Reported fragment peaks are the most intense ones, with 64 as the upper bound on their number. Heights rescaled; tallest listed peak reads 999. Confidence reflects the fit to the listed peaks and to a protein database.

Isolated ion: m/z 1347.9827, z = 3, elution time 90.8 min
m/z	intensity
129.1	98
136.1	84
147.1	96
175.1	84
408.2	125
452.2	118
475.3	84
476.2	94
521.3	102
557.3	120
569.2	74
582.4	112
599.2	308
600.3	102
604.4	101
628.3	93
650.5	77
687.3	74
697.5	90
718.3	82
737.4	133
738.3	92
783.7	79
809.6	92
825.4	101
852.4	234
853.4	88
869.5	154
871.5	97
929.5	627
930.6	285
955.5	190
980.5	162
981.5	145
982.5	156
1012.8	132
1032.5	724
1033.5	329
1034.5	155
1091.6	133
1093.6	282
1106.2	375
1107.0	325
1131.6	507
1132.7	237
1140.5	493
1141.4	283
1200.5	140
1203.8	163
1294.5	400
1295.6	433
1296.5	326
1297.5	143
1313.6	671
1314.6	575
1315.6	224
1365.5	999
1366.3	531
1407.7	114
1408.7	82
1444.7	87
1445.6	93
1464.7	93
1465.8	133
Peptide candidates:
- GHEQFPMQGSTLPPVNLTDDQIATGLYVCPNNENTLK	99%
Chemical formula: C175H273N47O59S2 | Theoretical neutral mass: 4040.9248 Da | Mass error: +0.4 ppm | Intensity explained: 58%
Peak assignments: 147.1 is y_1 +K; 475.3 is y_4 +NTL; 604.4 is y_5 +E; 718.3 is y_6 +N; 929.5 is y_8 +PN; 1032.5 is y_9 +C; 1131.6 is y_10 +V; 1294.5 is y_11 +Y; 1407.7 is y_12 +L; 1464.7 is y_13 +G; 783.7 is y_14²⁺ +T; 1365.5 is y_25²⁺; 452.2 is b_4; 599.2 is b_5 +F; 955.5 is b_8 +PMQ; 1200.5 is b_11 +GST; 1313.6 is b_12 +L; 1203.8 is b_22²⁺; 129.1 is y_1-H2O; 1295.6 is b_12-H2O; 136.1 is imm Y; 600.3 is b_5 M+1; 930.6 is y_8 M+1; 1033.5 is y_9 M+1; 1132.7 is y_10 M+1; 1296.5 is b_12-H2O M+1; 1314.6 is b_12 M+1; 1408.7 is y_12 M+1

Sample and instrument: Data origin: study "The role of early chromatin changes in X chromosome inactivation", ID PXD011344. This one is from Mus musculus. The enzyme used for digestion was trypsin. MS/MS on Orbitrap Fusion, fragmentation by HCD. Fragment m/z values are accurate only to about 0.5.